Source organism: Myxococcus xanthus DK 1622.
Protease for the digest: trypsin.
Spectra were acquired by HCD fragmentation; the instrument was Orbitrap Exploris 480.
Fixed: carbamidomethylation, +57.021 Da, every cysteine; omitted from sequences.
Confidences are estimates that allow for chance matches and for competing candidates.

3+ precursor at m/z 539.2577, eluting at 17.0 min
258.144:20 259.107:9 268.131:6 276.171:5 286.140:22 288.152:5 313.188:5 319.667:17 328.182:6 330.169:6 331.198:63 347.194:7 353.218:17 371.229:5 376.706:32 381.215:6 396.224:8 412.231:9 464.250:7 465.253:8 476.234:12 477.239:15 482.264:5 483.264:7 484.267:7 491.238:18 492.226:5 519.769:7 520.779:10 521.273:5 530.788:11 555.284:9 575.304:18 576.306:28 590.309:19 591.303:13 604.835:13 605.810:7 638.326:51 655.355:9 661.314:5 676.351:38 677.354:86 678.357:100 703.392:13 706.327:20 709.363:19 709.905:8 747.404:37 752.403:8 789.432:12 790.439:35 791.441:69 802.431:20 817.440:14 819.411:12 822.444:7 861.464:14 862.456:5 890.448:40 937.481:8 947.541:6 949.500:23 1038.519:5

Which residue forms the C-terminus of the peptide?
Residue: lysine (K).

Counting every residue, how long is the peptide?
14 residues long.

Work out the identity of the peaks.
[(412.231, "y3"), (638.326, "y5"), (319.667, "y5++"), (709.363, "y6"), (822.444, "y7"), (937.481, "y8"), (1038.519, "y9"), (519.769, "y9++"), (555.284, "y10++"), (605.810, "y11++"), (258.144, "y2-NH3"), (661.314, "y12-H2O++"), (259.107, "b2-H2O")]

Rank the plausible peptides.
- EFETATDLAPEHQK (99%)
Likely co-fragmented peptide: EGVITVEEAK, charge 2, m/z 537.79; its peaks: b3 286.140, y3 347.194, y4 476.234, y5 575.304, y6 676.351, y7 789.432